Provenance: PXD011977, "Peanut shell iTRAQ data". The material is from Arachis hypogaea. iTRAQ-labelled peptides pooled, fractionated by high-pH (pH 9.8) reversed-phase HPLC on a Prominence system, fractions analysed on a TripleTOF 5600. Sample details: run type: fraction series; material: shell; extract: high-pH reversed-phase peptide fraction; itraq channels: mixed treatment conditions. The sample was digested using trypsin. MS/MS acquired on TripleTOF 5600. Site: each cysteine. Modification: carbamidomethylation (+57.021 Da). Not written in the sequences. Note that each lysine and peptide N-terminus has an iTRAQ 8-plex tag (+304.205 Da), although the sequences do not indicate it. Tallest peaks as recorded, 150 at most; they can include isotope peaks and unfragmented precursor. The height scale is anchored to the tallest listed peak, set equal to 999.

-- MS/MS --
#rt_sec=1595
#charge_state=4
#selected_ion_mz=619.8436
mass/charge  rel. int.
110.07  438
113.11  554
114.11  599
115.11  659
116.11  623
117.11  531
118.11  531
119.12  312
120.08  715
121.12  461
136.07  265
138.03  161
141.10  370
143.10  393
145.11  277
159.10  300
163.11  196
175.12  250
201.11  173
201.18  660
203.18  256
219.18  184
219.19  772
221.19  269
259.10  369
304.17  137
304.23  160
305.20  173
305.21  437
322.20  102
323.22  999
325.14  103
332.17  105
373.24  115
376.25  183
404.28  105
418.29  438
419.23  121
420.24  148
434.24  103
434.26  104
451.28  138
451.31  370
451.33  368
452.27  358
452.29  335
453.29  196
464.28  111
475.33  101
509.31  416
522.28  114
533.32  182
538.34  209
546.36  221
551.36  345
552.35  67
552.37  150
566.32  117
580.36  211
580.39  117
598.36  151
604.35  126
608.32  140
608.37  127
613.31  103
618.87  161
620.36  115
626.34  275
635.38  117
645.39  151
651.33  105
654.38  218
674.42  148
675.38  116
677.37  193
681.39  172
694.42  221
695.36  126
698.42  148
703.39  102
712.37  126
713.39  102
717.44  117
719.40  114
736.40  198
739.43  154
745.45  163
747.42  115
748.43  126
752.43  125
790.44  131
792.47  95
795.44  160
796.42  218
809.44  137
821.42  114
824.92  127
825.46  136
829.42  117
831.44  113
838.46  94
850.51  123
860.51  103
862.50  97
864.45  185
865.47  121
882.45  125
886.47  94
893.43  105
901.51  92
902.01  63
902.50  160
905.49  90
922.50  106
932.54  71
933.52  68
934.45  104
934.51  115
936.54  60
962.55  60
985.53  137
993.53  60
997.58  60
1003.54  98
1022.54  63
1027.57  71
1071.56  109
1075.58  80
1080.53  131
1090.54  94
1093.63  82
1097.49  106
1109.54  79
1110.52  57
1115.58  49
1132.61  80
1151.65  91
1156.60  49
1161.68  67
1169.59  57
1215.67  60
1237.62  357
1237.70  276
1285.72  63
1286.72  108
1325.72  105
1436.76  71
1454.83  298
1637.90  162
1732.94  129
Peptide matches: unassigned